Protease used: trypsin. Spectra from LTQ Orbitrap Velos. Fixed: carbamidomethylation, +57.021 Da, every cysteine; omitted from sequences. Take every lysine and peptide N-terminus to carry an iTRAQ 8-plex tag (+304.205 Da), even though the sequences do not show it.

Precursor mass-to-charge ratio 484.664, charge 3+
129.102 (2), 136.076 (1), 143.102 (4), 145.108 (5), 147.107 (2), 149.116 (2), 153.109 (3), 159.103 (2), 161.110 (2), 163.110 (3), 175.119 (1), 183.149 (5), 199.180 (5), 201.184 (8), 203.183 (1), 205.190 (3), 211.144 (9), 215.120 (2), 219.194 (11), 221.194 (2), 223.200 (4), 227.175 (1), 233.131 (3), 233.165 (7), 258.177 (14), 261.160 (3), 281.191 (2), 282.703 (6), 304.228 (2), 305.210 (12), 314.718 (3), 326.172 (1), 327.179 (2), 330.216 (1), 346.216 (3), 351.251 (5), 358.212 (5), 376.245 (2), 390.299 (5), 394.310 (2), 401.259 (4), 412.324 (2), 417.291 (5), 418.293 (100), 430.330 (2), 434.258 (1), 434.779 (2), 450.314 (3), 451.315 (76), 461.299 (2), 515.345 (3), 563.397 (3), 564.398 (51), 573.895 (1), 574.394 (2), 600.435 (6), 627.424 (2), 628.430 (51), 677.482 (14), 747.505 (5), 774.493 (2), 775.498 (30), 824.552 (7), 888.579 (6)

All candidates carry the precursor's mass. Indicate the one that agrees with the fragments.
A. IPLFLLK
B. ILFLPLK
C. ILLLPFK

Select A (IPLFLLK).

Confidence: 99%
Assigned peaks:
418.293,b1
451.315,y1
564.398,y2
628.430,b3
775.498,b4
677.482,y3
305.210,whole tag
211.144,int PL
824.552,y4
233.165,int LF-CO
282.703,y2++
888.579,b5
600.435,a3
183.149,int PL-CO
747.505,a4
390.299,a1
199.180,int LL-CO
358.212,int PLF
261.160,int LF
515.345,b2
227.175,int LL